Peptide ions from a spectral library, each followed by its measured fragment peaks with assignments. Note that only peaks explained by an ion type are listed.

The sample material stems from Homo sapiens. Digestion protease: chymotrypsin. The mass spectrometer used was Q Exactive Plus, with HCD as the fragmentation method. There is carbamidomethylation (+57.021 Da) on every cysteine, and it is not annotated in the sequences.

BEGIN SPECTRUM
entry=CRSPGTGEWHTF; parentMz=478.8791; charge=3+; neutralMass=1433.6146
M/Z, intensity, Annotation
102.055, 20, immonium E
110.072, 100, immonium H
120.081, 56, immonium F
159.076, 20, b2++
159.091, 20, immonium W
166.086, 34, y1
267.134, 23, y2
349.655, 30, b7-H2O++
386.184, 24, y3-H2O
404.168, 55, b3
558.243, 69, b5
572.262, 23, y4-H2O
590.273, 20, y4
776.340, 22, y6
END SPECTRUM
Assignment confidence: 99%

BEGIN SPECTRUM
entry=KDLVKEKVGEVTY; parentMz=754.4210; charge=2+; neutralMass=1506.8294
M/Z, intensity, Annotation
136.075, 16, immonium Y
182.081, 43, y1
201.123, 36, int. VT
226.118, 28, b2-H2O
244.129, 64, b2
283.128, 98, y2
286.139, 18, int. VGE
357.213, 43, b3
428.286, 28, a4
456.281, 50, b4
563.829, 32, b10++
584.378, 25, b5
604.852, 17, b11-NH3++
613.362, 100, b11++
654.880, 24, b12-H2O++
655.382, 33, b12-H2O++ M+1
663.884, 80, b12++
690.373, 20, y12++
745.419, 32, parent-H2O++
745.916, 38, parent-NH3++
795.426, 22, y7
841.520, 17, b7
924.462, 26, y8
940.579, 26, b8
1052.559, 58, y9
1126.648, 22, b10
1151.636, 20, y10
1225.723, 31, b11
1264.711, 16, y11
END SPECTRUM
Assignment confidence: 99%